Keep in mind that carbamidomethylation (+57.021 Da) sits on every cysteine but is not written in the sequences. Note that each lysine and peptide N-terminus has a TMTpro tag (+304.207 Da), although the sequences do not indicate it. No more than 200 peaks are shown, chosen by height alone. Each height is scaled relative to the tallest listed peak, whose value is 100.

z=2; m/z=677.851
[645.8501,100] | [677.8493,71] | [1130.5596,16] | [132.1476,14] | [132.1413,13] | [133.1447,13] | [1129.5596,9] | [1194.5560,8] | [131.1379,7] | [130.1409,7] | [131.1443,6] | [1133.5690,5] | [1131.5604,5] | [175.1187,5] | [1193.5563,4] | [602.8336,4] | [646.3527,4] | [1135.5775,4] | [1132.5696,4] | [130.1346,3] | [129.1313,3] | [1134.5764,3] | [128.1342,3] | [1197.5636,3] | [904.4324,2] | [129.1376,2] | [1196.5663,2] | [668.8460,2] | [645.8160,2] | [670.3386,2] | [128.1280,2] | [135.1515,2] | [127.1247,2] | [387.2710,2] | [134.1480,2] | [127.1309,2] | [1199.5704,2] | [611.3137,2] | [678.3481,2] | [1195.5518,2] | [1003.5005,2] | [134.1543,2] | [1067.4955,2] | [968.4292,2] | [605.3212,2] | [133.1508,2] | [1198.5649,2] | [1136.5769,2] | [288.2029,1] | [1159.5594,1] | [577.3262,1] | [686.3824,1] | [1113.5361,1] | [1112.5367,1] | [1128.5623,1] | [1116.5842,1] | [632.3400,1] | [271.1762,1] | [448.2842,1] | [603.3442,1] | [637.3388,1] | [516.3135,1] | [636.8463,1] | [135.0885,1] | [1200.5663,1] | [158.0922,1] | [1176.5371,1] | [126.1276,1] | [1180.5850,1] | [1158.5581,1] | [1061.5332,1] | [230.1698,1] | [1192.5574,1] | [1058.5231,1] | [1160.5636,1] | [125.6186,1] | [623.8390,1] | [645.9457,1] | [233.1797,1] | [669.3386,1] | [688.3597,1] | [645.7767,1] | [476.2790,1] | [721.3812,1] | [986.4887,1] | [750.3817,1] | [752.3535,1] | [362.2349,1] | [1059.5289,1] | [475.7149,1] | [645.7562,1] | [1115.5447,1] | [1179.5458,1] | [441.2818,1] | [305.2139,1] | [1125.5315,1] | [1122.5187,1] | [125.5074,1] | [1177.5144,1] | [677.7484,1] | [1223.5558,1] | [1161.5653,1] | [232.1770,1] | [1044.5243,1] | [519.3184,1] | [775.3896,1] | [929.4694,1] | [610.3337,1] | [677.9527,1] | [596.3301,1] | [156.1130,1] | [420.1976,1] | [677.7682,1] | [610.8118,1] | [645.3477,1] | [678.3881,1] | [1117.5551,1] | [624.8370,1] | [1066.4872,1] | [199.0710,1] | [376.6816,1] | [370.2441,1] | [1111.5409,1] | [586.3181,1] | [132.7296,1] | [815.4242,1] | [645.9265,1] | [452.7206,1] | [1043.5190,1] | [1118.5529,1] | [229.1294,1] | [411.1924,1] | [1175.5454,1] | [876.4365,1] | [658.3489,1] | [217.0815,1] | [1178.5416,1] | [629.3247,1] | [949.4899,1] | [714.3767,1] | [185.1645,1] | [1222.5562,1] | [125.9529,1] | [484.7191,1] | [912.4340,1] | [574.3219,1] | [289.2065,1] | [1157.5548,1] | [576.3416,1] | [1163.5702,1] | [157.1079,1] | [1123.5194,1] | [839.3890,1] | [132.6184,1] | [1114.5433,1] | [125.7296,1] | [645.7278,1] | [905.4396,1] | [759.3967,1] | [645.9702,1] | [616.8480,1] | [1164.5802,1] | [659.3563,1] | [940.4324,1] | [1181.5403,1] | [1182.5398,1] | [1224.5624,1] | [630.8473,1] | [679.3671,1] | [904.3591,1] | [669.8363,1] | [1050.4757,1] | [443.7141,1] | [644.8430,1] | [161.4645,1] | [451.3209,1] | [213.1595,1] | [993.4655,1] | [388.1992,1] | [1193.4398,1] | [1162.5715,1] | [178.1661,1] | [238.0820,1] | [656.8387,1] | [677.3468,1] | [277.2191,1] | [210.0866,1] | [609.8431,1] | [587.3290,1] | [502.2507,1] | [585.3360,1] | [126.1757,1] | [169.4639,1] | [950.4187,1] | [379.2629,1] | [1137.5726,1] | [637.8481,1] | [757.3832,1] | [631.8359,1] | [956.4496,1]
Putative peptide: GNEM(+15.99)SEVLR (confidence 0.90)
Molecular formula: C49[13C]7H96N14[15N]2O20S | Bond coverage: 8 of 8 | Protein: V-type proton ATPase catalytic subunit A (Atp6v1a, P50516) | Species: Mus musculus | Neutral mass: 1353.687 Da | Order taken from the database: none
Peak assignments: 126.1276: reporter ion, 127.1247: reporter ion, 127.1309: reporter ion, 128.1280: reporter ion, 128.1342: reporter ion, 129.1313: reporter ion, 129.1376: reporter ion, 130.1346: reporter ion, 130.1409: reporter ion, 131.1379: reporter ion, 131.1443: reporter ion, 132.1413: reporter ion, 132.1476: reporter ion, 133.1447: reporter ion, 133.1508: reporter ion, 134.1480: reporter ion, 134.1543: reporter ion, 135.1515: reporter ion, 157.1079: y1-H2O, 158.0922: y1-NH3, 175.1187: y1, 271.1762: y2-NH3, 288.2029: y2, 289.2065: y2 M+1, 305.2139: whole tag, 362.2349: b1, 370.2441: y3-NH3, 387.2710: y3, 448.2842: a2, 476.2790: b2, 516.3135: y4, 577.3262: a3, 585.3360: y5-H2O, 586.3181: y5-NH3, 603.3442: y5, 605.3212: b3, 645.8501: precursor-CH4SO^2, 668.8460: precursor-H2O^2, 669.3386: precursor-NH3^2, 669.8363: precursor-NH3^2 M+1, 677.8493: precursor^2, 678.3481: precursor^2 M+1, 686.3824: y6-CH4SO, 688.3597: b4-CH4SO, 750.3817: y6, 752.3535: b4, 775.3896: b5-CH4SO, 815.4242: y7-CH4SO, 839.3890: b5, 904.4324: b6-CH4SO, 905.4396: b6-CH4SO M+1, 929.4694: y8-CH4SO, 940.4324: a6, 950.4187: b6-H2O, 968.4292: b6, 993.4655: y8, 1003.5005: b7-CH4SO, 1050.4757: b7-NH3, 1067.4955: b7, 1116.5842: b8-CH4SO, 1180.5850: b8

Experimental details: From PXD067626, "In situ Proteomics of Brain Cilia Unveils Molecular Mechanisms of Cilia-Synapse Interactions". The analysed material came from Mus musculus. Sample details: extract: streptavidin-enriched biotinylated proteins; fraction: fraction 1. The digesting enzyme was trypsin. The peptide ions were fragmented by HCD.